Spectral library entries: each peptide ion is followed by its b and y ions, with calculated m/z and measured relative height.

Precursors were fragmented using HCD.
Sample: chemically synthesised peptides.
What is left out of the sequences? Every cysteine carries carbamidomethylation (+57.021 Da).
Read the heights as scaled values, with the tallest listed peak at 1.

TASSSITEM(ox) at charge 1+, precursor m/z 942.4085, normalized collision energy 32
166.053/1.00 <y1>
173.092/0.21 <b2>
260.124/0.17 <b3>
295.096/0.31 <y2>
347.156/0.07 <b4>
396.144/0.78 <y3>
434.188/0.21 <b5>
509.228/0.19 <y4>
547.272/0.11 <b6>
596.260/0.04 <y5>
648.320/0.11 <b7>
683.292/0.03 <y6>
770.324/0.04 <y7>
777.362/0.04 <b8>

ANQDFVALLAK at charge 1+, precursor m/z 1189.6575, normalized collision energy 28
147.113/0.06 <y1>
186.087/0.03 <b2>
218.150/0.09 <y2>
314.146/0.10 <b3>
331.234/0.17 <y3>
429.173/0.25 <b4>
444.318/0.64 <y4>
515.355/0.98 <y5>
576.241/0.36 <b5>
614.424/0.35 <y6>
675.310/0.52 <b6>
746.347/0.79 <b7>
761.492/0.38 <y7>
859.431/1.00 <b8>
876.519/0.10 <y8>
972.515/0.52 <b9>
1004.578/0.09 <y9>
1043.552/0.26 <b10>

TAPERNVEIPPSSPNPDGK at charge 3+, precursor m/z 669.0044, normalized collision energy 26
147.113/0.02 <y1>
173.092/0.02 <b2>
204.134/0.04 <y2>
449.225/0.06 <b8(2+)>
449.717/0.04 <y9(2+)>
498.243/0.63 <y10(2+)>
505.767/0.03 <b9(2+)>
554.293/0.01 <b10(2+)>
554.785/0.03 <y11(2+)>
627.310/0.02 <y6>
668.841/1.00 <y13(2+)>
714.342/0.01 <y7>
801.374/0.02 <y8>
897.442/0.13 <b8>
898.427/0.17 <y9>
916.961/0.10 <y17(2+)>
995.479/0.21 <y10>
1010.527/0.33 <b9>
1108.563/0.01 <y11>

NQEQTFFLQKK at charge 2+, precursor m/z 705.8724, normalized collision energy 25
147.113/0.19 <y1>
243.109/1.00 <b2>
275.208/0.30 <y2>
372.151/0.41 <b3>
403.266/0.24 <y3>
500.210/0.16 <b4>
516.350/0.24 <y4>
584.822/0.24 <y9(2+)>
601.258/0.11 <b5>
648.851/0.32 <y10(2+)>
663.419/0.30 <y5>
748.326/0.08 <b6>
810.487/0.30 <y6>
895.394/0.08 <b7>
911.535/0.49 <y7>
1008.479/0.08 <b8>
1039.594/0.54 <y8>
1136.537/0.05 <b9>
1168.636/0.92 <y9>
1264.632/0.03 <b10>

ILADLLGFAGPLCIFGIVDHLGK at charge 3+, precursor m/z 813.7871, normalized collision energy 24
204.134/0.02 <y2>
227.175/0.19 <b2>
298.213/0.02 <b3>
413.239/0.20 <b4>
454.277/0.01 <y4>
493.277/0.02 <y9(2+)>
526.324/0.19 <b5>
629.834/0.02 <y11(2+)>
639.408/0.12 <b6>
668.373/0.05 <y6>
696.429/0.02 <b7>
734.903/0.11 <y13(2+)>
763.413/0.32 <y14(2+)>
798.932/0.23 <y15(2+)>
838.478/0.07 <y8>
843.497/0.04 <b8>
872.466/0.21 <y16(2+)>
900.977/1.00 <y17(2+)>
914.535/0.02 <b9>
957.519/0.44 <y18(2+)>
971.556/0.02 <b10>
985.547/0.09 <y9>
1014.061/0.09 <y19(2+)>
1071.574/0.12 <y20(2+)>
1098.631/0.05 <y10>
1107.093/0.41 <y21(2+)>
1163.635/0.02 <y22(2+)>
1258.661/0.02 <y11>
1468.798/0.02 <y13>
1525.820/0.02 <y14>
1596.857/0.02 <y15>

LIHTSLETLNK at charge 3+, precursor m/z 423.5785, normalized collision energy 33
147.113/0.34 <y1>
261.156/1.00 <y2>
364.234/0.39 <b3>
374.240/0.34 <y3>
465.282/0.10 <b4>
475.287/0.76 <y4>
552.314/0.35 <b5>
604.330/0.41 <y5>
665.398/0.06 <b6>

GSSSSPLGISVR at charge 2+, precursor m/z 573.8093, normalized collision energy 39
145.061/0.08 <b2>
175.119/0.14 <y1>
232.093/0.03 <b3>
274.187/0.03 <y2>
361.219/0.18 <y3>
371.235/0.14 <y7(2+)>
414.751/0.02 <y8(2+)>
474.303/0.06 <y4>
531.325/0.45 <y5>
644.409/0.20 <y6>
741.462/1.00 <y7>
828.494/0.26 <y8>
915.526/0.13 <y9>
1002.558/0.06 <y10>

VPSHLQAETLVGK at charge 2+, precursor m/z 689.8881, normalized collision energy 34
147.113/0.26 <y1>
197.128/0.15 <b2>
204.134/1.00 <y2>
284.160/0.03 <b3>
303.203/0.43 <y3>
416.287/0.09 <y4>
421.219/0.18 <b4>
431.725/0.03 <b8(2+)>
482.248/0.07 <b9(2+)>
517.334/0.13 <y5>
534.303/0.19 <b5>
548.311/0.37 <y10(2+)>
591.828/0.15 <y11(2+)>
640.354/0.65 <y12(2+)>
646.377/0.08 <y6>
662.362/0.16 <b6>
717.414/0.18 <y7>
733.399/0.13 <b7>
845.473/0.25 <y8>
862.442/0.20 <b8>
958.557/0.33 <y9>
963.489/0.27 <b9>
1076.573/0.36 <b10>
1095.616/0.08 <y10>
1175.642/0.12 <b11>
1182.648/0.17 <y11>
1279.700/0.06 <y12>

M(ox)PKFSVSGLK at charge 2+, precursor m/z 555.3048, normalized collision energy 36
147.113/0.56 <y1>
245.095/0.05 <b2>
260.197/0.13 <y2>
317.218/0.15 <y3>
369.213/0.02 <y7(2+)>
373.190/0.05 <b3>
404.250/0.29 <y4>
425.710/0.01 <b8(2+)>
433.261/0.13 <y8(2+)>
481.787/0.24 <y9(2+)>
503.319/0.10 <y5>
520.259/0.05 <b4>
590.351/0.39 <y6>
607.291/0.03 <b5>
706.359/0.04 <b6>
737.419/1.00 <y7>
850.413/0.11 <b8>
865.514/0.31 <y8>
962.567/0.15 <y9>

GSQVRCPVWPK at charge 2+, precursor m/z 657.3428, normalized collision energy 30
147.113/0.12 <y1>
244.166/0.97 <y2>
344.663/0.02 <b6(2+)>
393.190/0.01 <b7(2+)>
430.245/0.18 <y3>
442.724/0.05 <b8(2+)>
528.289/0.03 <b5>
535.764/0.12 <b9(2+)>
584.290/0.03 <b10(2+)>
585.316/0.02 <y9(2+)>
688.320/0.05 <b6>
884.441/0.49 <b8>
942.498/0.01 <y7>
1070.520/1.00 <b9>

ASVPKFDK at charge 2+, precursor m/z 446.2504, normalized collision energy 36
147.113/0.23 <y1>
159.076/0.30 <b2>
262.140/0.25 <y2>
317.682/0.23 <y5(2+)>
367.216/0.01 <y6(2+)>
409.208/0.84 <y3>
537.303/0.24 <y4>
634.356/1.00 <y5>
733.424/0.07 <y6>
820.456/0.03 <y7>